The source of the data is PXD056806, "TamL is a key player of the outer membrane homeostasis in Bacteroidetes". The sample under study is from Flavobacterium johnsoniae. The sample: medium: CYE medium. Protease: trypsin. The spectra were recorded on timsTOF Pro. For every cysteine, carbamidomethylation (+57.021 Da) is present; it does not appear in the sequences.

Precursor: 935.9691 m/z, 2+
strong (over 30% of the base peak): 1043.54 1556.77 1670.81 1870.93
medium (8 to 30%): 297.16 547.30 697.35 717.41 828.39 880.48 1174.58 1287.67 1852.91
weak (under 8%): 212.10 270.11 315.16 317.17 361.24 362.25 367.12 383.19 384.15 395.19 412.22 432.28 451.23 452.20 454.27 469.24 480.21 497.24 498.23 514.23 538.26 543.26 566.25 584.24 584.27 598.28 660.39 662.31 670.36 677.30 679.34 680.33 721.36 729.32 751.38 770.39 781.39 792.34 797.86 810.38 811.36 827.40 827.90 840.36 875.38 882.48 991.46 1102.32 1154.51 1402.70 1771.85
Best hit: VTNPGDLMYYGIDATIK
How sure: 99%
Mods: none
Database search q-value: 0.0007
From protein: Thrombospondin type 3 repeat-containing protein (SAMN05444388_109118, A0A1M5S404)
Position in protein: 114-130
Protein's organism: Flavobacterium johnsoniae
Precursor neutral mass: 1869.924 Da
Cleavage: one end was not made by the enzyme
Annotation:
270.11: internal PGD
297.16: b3-H2O
315.16: b3
361.24: y3
384.15: internal NPGD
395.19: b4-NH3
412.22: b4
432.28: y4
451.23: b5-H2O
469.24: b5
497.24: internal YYGI
514.23: internal PGDLM
547.30: y5
566.25: b6-H2O
584.27: b6
660.39: y6
677.30: internal PGDLMY
679.34: b7-H2O
680.33: b7-NH3
697.35: b7
717.41: y7
721.36: y13-H2O^2+
810.38: b8-H2O
811.36: b8-NH3
827.40: y15-NH3^2+
828.39: b8
880.48: y8
991.46: b9
1043.54: y9
1154.51: b10
1174.58: y10
1287.67: y11
1402.70: y12
1556.77: y14
1670.81: y15
1771.85: y16
1870.93: prec